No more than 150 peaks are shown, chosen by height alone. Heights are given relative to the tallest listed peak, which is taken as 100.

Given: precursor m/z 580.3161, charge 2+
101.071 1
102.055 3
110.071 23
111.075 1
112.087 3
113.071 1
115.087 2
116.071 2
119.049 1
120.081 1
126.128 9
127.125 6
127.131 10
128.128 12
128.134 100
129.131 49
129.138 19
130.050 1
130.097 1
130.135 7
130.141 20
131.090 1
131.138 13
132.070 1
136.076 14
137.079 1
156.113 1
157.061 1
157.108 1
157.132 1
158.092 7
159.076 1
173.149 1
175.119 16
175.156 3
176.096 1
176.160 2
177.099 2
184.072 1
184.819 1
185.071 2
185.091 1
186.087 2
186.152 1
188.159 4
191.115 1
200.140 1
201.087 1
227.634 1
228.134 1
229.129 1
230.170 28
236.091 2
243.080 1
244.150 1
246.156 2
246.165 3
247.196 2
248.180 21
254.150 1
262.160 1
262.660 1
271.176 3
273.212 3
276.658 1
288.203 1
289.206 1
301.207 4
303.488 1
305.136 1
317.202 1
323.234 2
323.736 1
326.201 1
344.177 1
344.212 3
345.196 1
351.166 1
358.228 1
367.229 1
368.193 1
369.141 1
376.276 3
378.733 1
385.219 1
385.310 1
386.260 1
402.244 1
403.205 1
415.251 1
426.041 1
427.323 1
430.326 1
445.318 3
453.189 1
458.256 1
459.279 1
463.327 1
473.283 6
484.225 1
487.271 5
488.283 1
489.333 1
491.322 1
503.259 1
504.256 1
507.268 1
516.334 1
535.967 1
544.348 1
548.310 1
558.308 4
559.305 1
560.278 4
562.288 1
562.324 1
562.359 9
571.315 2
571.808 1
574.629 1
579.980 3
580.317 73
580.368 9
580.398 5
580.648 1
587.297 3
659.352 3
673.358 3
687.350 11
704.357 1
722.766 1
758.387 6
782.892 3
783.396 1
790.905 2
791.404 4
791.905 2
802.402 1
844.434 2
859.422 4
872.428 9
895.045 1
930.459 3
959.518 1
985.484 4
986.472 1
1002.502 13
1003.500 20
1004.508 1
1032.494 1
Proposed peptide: (+229.16)-AGEAEANLR
Probability: 99%
Bond coverage: 8 of 8; Protein match: Cell division cycle protein 48 homologue, putative (PF3D7_0619400, C6KT34); Order not fixed by the main ion series: none
Marked peaks:
* 102.055 = imm. E
* 112.087 = imm. R-NH3
* 126.128 = reporter
* 127.125 = reporter
* 127.131 = reporter
* 128.128 = reporter
* 128.134 = reporter
* 129.131 = reporter
* 129.138 = reporter
* 130.135 = reporter
* 130.141 = reporter
* 131.138 = reporter
* 157.108 = y1-H2O+
* 158.092 = y1-NH3+
* 175.119 = y1+
* 230.170 = tag ion
* 271.176 = y2-NH3+
* 273.212 = a1+
* 288.203 = y2+
* 301.207 = b1+
* 358.228 = b2+
* 385.219 = y3-NH3+
* 402.244 = y3+
* 459.279 = a3+
* 473.283 = y4+
* 487.271 = b3+
* 558.308 = b4+
* 571.315 = precursor-H2O++
* 571.808 = precursor-NH3++
* 580.317 = precursor++
* 659.352 = a5+
* 673.358 = y6+
* 687.350 = b5+
* 758.387 = b6+
* 802.402 = y7+
* 844.434 = a7+
* 859.422 = y8+
* 872.428 = b7+

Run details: Organism of origin: Plasmodium falciparum. Protease used: trypsin.